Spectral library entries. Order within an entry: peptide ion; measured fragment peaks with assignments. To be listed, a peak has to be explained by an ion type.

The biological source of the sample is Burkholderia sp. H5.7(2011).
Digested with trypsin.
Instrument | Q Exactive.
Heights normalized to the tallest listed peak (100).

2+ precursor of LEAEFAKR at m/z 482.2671
84.045	5	immonium E-H2O
84.081	13	immonium K-NH3
86.097	94	immonium L/I
102.055	11	immonium E
120.081	8	immonium F
173.092	4	internal-EA-CO
175.119	26	y_1
183.076	4	internal-EA-H2O
201.087	6	internal-EA
215.139	64	a_2
243.133	43	b_2
261.163	4	y_4(2+)
303.214	5	y_2
314.171	8	b_3
316.680	6	y_5-H2O(2+)
348.153	2	internal-AEF
361.202	19	y_6(2+)
374.252	10	y_3
416.718	19	y_7-H2O(2+)
425.723	10	y_7(2+)
521.318	32	y_4
650.362	23	y_5
704.375	5	y_6-NH3
721.398	100	y_6
832.429	4	y_7-H2O
850.438	26	y_7
Conf.: 99%

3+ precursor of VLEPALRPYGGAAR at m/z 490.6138
112.088	3	immonium R-NH3
136.076	6	immonium Y
141.102	5	internal-PA-CO
158.093	4	y_1-NH3
169.098	7	internal-PA
175.119	19	y_1
185.165	72	a_2
213.160	40	b_2
215.140	4	internal-LE-CO
229.131	3	y_2-NH3
243.134	5	internal-LE
376.881	6	y_11(3+)
424.231	6	y_8(2+)
431.237	6	y_5
438.284	5	internal-PALR
480.773	8	y_9(2+)
481.275	8	y_9(2+) 13C
516.292	16	y_10(2+)
516.793	18	y_10(2+) 13C
556.307	11	y_11-NH3(2+)
556.807	12	y_11-NH3(2+) 13C
564.818	100	y_11(2+)
620.334	12	y_12-H2O(2+)
620.835	17	y_12-H2O(2+) 13C
629.340	34	y_12(2+)
685.883	13	y_13(2+)
691.354	24	y_7
943.511	4	y_9-NH3
Conf.: 99%

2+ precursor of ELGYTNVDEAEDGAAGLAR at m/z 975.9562
136.076	68	immonium Y
175.119	21	y_1
215.139	37	a_2
216.097	15	internal-TN
225.123	34	b_2-H2O
243.134	17	b_2
246.155	22	y_2
300.156	32	b_3
322.140	13	internal-GYT
416.260	28	y_4
435.221	21	internal-LGYT
487.297	24	y_5
546.254	24	b_5-H2O
615.357	73	y_7
730.381	37	y_8
759.364	17	b_7-H2O
760.356	16	b_7-NH3
859.424	32	y_9
930.462	50	y_10
931.465	52	y_10 13C
1059.512	33	y_11
1174.532	100	y_12
1387.635	22	y_14
1488.705	24	y_15
Conf.: 99%